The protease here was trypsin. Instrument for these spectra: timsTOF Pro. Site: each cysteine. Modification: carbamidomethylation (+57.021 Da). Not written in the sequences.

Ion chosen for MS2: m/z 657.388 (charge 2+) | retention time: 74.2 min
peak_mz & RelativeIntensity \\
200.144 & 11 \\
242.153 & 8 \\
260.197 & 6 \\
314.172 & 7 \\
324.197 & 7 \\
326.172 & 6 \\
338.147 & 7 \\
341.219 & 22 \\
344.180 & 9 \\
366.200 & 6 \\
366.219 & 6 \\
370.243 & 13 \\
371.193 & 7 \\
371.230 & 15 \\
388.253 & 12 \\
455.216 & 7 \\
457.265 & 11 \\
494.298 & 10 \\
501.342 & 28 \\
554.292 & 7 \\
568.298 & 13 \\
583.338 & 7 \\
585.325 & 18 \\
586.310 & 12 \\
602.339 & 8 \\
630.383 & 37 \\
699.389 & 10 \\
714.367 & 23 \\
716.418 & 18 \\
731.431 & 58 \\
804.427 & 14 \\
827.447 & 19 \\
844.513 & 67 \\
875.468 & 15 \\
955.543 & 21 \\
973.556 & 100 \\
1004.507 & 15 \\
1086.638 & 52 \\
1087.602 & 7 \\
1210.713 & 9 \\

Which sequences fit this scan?
  NLIELTELQIK - near certain, 99%

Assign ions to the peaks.
y2 (260.197), b3-NH3 (324.197), int ELT-H2O (326.172), b3 (341.219), int ELT (344.180), y6++ (366.219), y3-H2O (370.243), int ELQ (371.193), y3-NH3 (371.230), y3 (388.253), int IELT (457.265), y4 (501.342), b5 (583.338), y5 (630.383), y6 (731.431), y7 (844.513), y8-H2O (955.543), y8 (973.556), y9 (1086.638)

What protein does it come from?
PX domain-containing protein (IZO911_LOCUS2797, A0A813MUT9, Adineta steineri), residues 827 to 837; the same sequence is also encoded elsewhere (other genes: 5).